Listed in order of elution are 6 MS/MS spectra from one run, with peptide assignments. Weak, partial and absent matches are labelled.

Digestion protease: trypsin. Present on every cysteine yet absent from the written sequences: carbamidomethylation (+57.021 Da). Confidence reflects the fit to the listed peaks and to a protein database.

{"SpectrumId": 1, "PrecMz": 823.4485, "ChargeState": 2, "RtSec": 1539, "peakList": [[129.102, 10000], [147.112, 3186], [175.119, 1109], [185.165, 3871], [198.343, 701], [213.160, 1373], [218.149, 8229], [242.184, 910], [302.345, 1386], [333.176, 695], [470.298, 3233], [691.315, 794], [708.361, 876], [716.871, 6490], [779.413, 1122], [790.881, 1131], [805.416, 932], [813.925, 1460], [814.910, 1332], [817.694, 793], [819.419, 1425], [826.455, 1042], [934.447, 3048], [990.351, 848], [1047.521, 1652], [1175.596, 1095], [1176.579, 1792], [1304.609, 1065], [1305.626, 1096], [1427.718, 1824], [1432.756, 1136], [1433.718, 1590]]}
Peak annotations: 129.102 [y1-H2O], 147.112 [y1], 185.165 [a2], 213.160 [b2], 218.149 [y2], 242.184 [int IK], 333.176 [y3], 470.298 [b4], 691.315 [y7], 708.361 [y13-NH3^2+], 716.871 [y13^2+], 813.925 [p-H2O^2+], 819.419 [y8], 826.455 [b7], 934.447 [y9], 1047.521 [y10], 1175.596 [y11], 1304.609 [y12], 1427.718 [b13], 1432.756 [y13]
Putative peptide: VIKEQLDKASAEDAK picked at isotope +1 (99%)
Calculated mass: 1643.8730 Da

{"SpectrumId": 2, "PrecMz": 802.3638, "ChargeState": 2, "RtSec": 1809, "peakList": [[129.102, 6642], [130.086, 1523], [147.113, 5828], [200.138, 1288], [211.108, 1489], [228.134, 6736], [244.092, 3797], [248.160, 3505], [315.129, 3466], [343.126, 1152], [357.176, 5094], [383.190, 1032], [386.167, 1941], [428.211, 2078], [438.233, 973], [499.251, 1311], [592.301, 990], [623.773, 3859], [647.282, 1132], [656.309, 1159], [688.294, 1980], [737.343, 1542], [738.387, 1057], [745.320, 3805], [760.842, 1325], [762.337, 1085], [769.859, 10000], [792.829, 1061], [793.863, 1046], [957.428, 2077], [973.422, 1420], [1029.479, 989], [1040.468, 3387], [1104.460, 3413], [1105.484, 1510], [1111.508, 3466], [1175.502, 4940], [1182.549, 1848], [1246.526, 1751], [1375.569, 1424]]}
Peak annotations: 129.102 [y1-H2O], 130.086 [y1-NH3], 147.113 [y1], 200.138 [a2], 211.108 [b2-NH3], 228.134 [b2], 244.092 [int NE], 248.160 [y2], 315.129 [int NEA], 357.176 [b3], 386.167 [int NEAA], 428.211 [b4], 499.251 [b5], 623.773 [y11^2+], 688.294 [y12^2+], 737.343 [y6], 745.320 [y13^2+], 769.859 [p-CH4SO^2+], 957.428 [y8], 1040.468 [y9-CH4SO], 1104.460 [y9], 1111.508 [y10-CH4SO], 1175.502 [y10], 1246.526 [y11], 1375.569 [y12]
Putative peptide: INEAAM(ox)GYKDDMTK picked at isotope +1 (98%)
Calculated mass: 1601.7065 Da

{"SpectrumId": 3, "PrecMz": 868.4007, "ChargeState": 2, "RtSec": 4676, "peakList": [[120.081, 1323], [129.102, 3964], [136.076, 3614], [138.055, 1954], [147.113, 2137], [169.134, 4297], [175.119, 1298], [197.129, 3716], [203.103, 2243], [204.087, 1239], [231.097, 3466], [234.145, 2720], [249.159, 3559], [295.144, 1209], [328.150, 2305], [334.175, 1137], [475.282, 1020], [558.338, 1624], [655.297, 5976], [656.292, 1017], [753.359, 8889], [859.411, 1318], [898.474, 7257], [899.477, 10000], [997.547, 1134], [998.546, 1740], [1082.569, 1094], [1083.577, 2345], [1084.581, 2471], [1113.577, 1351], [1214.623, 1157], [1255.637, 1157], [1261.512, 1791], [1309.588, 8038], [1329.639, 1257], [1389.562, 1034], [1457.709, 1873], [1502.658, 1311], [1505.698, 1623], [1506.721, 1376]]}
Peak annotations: 129.102 [y1-H2O], 147.113 [y1], 169.134 [int PV-CO], 197.129 [int PV], 203.103 [a2], 231.097 [b2], 234.145 [y2], 328.150 [b3], 475.282 [y4], 655.297 [y11^2+], 753.359 [y13^2+], 1261.512 [b11], 1309.588 [y11], 1502.658 [b13], 1505.698 [y13]
Putative peptide: TEPVPDQDELDQLSK with a sodium ion in place of a proton (+21.982 Da); the site is not settled (90%)
Source protein: Carboxypeptidase A1 (CPA1, P15085)

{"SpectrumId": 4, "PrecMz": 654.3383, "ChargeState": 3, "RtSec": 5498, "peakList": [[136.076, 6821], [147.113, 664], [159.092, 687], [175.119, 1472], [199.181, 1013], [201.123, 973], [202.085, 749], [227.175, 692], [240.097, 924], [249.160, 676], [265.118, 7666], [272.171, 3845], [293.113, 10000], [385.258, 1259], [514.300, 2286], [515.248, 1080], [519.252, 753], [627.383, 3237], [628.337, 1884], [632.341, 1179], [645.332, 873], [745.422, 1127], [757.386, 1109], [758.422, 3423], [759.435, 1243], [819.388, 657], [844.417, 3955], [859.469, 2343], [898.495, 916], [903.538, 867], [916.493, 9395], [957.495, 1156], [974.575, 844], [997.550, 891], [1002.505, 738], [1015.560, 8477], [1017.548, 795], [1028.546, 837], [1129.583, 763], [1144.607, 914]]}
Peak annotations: 175.119 [y1], 272.171 [y2], 515.248 [y4], 628.337 [y5], 632.341 [p-CH4SO^3+], 757.386 [y6], 844.417 [y7], 957.495 [y8], 1002.505 [b9], 1028.546 [y9], 1129.583 [y10]
Putative peptide: AKM(ox)PCLITALSELNEPR picked at isotope +2 (90%) / AKMP(ox)CLITALSELNEPR picked at isotope +2 (5%)
Calculated mass: 1957.9965 Da

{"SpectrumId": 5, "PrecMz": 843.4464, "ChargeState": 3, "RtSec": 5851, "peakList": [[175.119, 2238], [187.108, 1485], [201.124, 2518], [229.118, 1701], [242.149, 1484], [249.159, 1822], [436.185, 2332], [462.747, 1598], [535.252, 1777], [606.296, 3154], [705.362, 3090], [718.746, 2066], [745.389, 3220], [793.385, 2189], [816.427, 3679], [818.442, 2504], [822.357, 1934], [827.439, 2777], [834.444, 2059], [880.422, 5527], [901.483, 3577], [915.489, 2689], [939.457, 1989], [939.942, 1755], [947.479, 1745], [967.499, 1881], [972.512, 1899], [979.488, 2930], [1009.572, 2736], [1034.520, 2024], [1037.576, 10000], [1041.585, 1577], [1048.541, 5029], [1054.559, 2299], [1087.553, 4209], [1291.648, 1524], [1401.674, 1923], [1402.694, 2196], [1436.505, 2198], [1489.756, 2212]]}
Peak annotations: 187.108 [int SV], 201.124 [a2], 229.118 [b2], 436.185 [y3], 462.747 [b9^2+], 535.252 [y4], 606.296 [y5], 705.362 [y6], 745.389 [y14^2+], 818.442 [y7], 827.439 [b8], 947.479 [y8], 1009.572 [a10], 1037.576 [b10], 1048.541 [y9], 1291.648 [y12], 1489.756 [y14]
Putative peptide: LDGSAQRVPIPTGSVTELVAVCEK picked at isotope +2 (99%)
Calculated mass: 2525.3159 Da

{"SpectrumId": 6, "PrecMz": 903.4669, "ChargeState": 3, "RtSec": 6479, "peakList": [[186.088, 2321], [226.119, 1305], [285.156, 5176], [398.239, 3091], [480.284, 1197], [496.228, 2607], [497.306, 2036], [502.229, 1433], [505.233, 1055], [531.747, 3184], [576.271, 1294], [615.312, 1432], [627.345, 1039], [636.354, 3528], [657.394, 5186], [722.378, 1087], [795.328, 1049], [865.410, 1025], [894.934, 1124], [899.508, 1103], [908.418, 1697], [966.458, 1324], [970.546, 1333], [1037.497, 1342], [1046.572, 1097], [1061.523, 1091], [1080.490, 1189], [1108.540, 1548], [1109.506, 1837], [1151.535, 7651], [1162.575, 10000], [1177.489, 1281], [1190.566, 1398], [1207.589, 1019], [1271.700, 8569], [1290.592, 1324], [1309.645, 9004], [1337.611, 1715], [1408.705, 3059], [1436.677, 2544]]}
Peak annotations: 226.119 [int PGA], 496.228 [b9-H2O^2+], 502.229 [int PGAFE], 505.233 [b9^2+], 531.747 [b10-H2O^2+], 576.271 [b11^2+], 615.312 [int PGAFEI], 627.345 [y12-H2O^2+], 636.354 [y12^2+], 657.394 [y6], 795.328 [b7], 908.418 [b8], 1080.490 [b10], 1151.535 [b11], 1271.700 [y12], 1337.611 [b12], 1436.677 [b13]
Putative peptide: HGVEEENITAAWVPGAFEIPITAQK picked at isotope +1 (45%) / HGVEEENITAAWVPGAFEIPLTAQK picked at isotope +1 (45%)